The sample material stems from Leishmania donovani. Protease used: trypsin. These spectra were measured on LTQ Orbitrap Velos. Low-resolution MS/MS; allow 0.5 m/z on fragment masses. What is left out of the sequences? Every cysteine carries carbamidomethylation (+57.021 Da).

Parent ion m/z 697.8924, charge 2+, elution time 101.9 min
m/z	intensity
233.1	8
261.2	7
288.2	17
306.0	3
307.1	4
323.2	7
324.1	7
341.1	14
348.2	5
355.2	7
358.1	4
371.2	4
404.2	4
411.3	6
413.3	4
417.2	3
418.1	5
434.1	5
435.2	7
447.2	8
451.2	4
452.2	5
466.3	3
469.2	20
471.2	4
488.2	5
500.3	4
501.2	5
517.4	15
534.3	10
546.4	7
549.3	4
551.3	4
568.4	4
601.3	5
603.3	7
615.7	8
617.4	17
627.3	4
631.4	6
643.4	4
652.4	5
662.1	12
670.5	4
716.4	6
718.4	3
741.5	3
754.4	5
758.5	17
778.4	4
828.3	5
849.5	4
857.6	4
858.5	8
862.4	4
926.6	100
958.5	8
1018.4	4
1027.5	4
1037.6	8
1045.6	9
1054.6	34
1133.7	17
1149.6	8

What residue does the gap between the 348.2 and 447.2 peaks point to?
It works out to 99.0, which fits valine (V) (residue mass 99.1).

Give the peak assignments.
m/z 348.2: y4
m/z 447.2: y5
m/z 546.4: y6
m/z 617.4: y7
m/z 716.4: y8
m/z 926.6: y10
m/z 1054.6: y11
m/z 341.1: b3
m/z 469.2: b4
m/z 778.4: b7
m/z 849.5: b8
m/z 1037.6: y11-NH3
m/z 323.2: b3-H2O
m/z 451.2: b4-H2O
m/z 452.2: b4-NH3
m/z 549.3: b5-NH3
m/z 1133.7: a12

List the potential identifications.
NPEQPLVAVVGGSK (99%)

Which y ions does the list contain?
y4, y5, y6, y7, y8, y10 and y11.